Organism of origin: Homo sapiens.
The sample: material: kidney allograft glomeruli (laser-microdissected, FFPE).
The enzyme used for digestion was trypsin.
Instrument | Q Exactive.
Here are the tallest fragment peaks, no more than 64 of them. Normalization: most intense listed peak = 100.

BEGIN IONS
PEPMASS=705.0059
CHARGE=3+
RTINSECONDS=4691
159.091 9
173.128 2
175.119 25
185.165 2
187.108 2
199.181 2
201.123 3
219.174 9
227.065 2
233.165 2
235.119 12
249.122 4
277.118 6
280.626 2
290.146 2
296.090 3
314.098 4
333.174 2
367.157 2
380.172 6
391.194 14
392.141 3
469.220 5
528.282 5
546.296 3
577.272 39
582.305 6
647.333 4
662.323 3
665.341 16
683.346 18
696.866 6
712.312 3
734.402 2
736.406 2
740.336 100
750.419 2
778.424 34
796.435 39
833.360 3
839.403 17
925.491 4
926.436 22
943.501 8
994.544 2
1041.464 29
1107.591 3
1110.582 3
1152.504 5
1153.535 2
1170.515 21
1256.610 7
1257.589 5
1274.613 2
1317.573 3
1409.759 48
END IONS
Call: HPYALTLFEDSVYWTDR
Probability correct: 99%
PTMs: none; Elemental formula: C99H137N23O29; Error: +0.3 ppm; Explained intensity: 77%; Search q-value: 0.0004; Protein match: Low-density lipoprotein receptor-related protein 2 (LRP2, P98164); Taxon: Homo sapiens; Measured neutral mass: 2111.996 Da; Order not shown by the fragments: H1-P2, Y3-A4
Peak assignments: imm. W (159.091) | y1 (175.119) | internal SV (187.108) | b2 (235.119) | internal FE-CO (249.122) | internal FE (277.118) | y4-NH3++ (280.626) | y2 (290.146) | b6-H2O++ (333.174) | b3-H2O (380.172) | y3 (391.194) | b4 (469.220) | internal PYALT (546.296) | y4 (577.272) | b5 (582.305) | b6-H2O (665.341) | b6 (683.346) | y5 (740.336) | b7-H2O (778.424) | b7 (796.435) | y6 (839.403) | b8-H2O (925.491) | y7 (926.436) | b8 (943.501) | y8 (1041.464) | y9-H2O (1152.504) | y9 (1170.515) | b11 (1274.613) | y10 (1317.573)